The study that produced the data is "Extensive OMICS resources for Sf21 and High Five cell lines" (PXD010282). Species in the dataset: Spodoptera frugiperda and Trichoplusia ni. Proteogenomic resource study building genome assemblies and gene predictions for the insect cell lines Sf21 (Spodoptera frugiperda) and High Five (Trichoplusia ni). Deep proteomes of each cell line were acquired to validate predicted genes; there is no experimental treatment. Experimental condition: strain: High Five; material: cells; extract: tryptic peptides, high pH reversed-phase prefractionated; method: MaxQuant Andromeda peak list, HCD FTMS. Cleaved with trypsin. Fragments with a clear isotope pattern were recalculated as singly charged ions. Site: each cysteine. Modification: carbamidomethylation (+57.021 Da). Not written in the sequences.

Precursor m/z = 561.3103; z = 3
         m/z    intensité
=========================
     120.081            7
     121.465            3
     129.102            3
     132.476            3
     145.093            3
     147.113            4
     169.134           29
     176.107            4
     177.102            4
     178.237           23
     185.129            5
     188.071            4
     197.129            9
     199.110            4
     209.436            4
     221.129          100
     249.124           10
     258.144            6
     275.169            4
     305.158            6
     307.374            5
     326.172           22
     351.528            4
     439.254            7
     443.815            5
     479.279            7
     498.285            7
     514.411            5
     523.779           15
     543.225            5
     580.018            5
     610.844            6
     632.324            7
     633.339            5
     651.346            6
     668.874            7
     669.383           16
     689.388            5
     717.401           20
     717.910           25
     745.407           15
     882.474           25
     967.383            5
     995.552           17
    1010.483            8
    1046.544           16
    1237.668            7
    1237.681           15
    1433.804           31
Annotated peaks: 147.11 is y1 | 275.17 is y2 | 632.32 is y5 | 745.41 is y6 | 882.47 is y7 | 995.55 is y8 | 498.29 is y8^2 | 1237.68 is y10 | 668.87 is y11^2 | 1433.80 is y12 | 717.40 is y12^2 | 249.12 is b2 | 129.10 is y1-H2O | 258.14 is y2-NH3 | 221.13 is a2 | 169.13 is int(PV-CO) | 197.13 is int(PV) | 326.17 is int(PVE) | 439.25 is int(PVEI) | 120.08 is F immonium | 717.91 is y12^2 iso1
Leading candidate: TFPVEILHLEDIQK
Match confidence: 99%
Close rivals: none
Molecular formula: C78H124N18O23
Species: Trichoplusia ni
Observed mass: 1680.909 Da
Stretches of unproven order: T1-F2, E5-I6, E10-I12